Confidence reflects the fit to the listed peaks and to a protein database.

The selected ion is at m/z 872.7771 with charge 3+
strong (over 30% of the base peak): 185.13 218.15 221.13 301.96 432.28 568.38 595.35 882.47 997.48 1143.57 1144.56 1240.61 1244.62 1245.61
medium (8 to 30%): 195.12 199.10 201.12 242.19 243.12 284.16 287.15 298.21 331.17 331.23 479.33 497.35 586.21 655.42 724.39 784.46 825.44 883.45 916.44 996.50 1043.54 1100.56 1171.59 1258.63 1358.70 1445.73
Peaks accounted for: y2 at 218.15; y3 at 331.23; y4 at 432.28; y5 at 595.35; y6 at 724.39; y7 at 825.44; y8 at 882.47; y9 at 997.48; y10 at 1144.56; y11 at 1245.61; y12 at 1358.70; y13 at 1445.73; b2 at 185.13; b3 at 298.21; b5 at 497.35; b6 at 568.38; b7 at 655.42; b8 at 784.46; b11 at 1043.54; b12 at 1100.56; b13 at 1171.59; b14 at 1258.63; y2-NH3 at 201.12; b5-H2O at 479.33; b14-H2O at 1240.61; LK internal at 242.19
Best hit: ALLKAASEGSDGASLTFN[+0.9840]GTEYTIAK
How sure: 90%
Alternative assignments: ALLKAASEGSDGASLTFNGTEYTIAK selected as M+1 (confidence 5%)
PTMs: deamidation on N18
Error: +4.9 ppm
Backbone bonds with an ion: 20 of 25
Observed mass: 2615.309 Da

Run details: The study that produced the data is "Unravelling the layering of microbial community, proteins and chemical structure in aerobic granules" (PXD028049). Experimental condition: organism: microbial community (aerobic granular sludge); extract: cation exchange resin layer extraction, protein. The protease used was trypsin. The peptides were measured on Q Exactive HF.